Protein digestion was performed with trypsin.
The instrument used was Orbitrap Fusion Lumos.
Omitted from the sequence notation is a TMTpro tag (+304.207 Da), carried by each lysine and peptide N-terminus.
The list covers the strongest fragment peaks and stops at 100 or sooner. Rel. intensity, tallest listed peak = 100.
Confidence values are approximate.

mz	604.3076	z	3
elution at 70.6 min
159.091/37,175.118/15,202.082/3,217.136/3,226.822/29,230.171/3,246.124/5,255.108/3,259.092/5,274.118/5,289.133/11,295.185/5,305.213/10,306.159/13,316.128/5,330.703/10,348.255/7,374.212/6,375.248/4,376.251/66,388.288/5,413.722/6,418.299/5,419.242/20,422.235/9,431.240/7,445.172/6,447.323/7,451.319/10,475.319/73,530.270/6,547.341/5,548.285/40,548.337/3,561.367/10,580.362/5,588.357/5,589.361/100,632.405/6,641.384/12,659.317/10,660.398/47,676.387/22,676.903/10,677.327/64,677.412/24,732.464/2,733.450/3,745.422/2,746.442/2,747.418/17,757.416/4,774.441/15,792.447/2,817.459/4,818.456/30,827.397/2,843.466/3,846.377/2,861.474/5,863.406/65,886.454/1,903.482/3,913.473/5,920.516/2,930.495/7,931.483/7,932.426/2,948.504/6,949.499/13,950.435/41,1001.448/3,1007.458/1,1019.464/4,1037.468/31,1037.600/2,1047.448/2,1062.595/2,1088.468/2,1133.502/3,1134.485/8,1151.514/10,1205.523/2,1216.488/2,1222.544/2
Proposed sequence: AVNANSSWEEIMR
Assignment confidence: very high, 99%
Next best: none
Calculated monoisotopic mass: 1809.9004 Da | Bonds covered: 12 of 12 | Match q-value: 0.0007 | Organism: Bdellovibrio bacteriovorus | Precursor neutral mass: 1809.901 Da | Order not fixed by the main ion series: none
Labelled peaks:
  175.118 y1
  306.159 y2
  419.242 y3
  548.285 y4
  677.327 y5
  863.406 y6
  950.435 y7
  1037.468 y8
  1151.514 y9
  1222.544 y10
  376.251 b1
  475.319 b2
  589.361 b3
  660.398 b4
  774.441 b5
  861.474 b6
  948.504 b7
  289.133 y2-NH3
  530.270 y4-H2O
  659.317 y5-H2O
  846.377 y6-NH3
  932.426 y7-H2O
  1019.464 y8-H2O
  1133.502 y9-H2O
  1134.485 y9-NH3
  1205.523 y10-NH3
  757.416 b5-NH3
  843.466 b6-H2O
  930.495 b7-H2O
  931.483 b7-NH3
  348.255 a1
  447.323 a2
  561.367 a3
  632.405 a4
  746.442 a5
  202.082 internal-NS
  246.124 internal-SW-CO
  259.092 internal-EE
  274.118 internal-SW
  316.128 internal-WE
  445.172 internal-WEE
  159.091 W immonium
  305.213 whole tag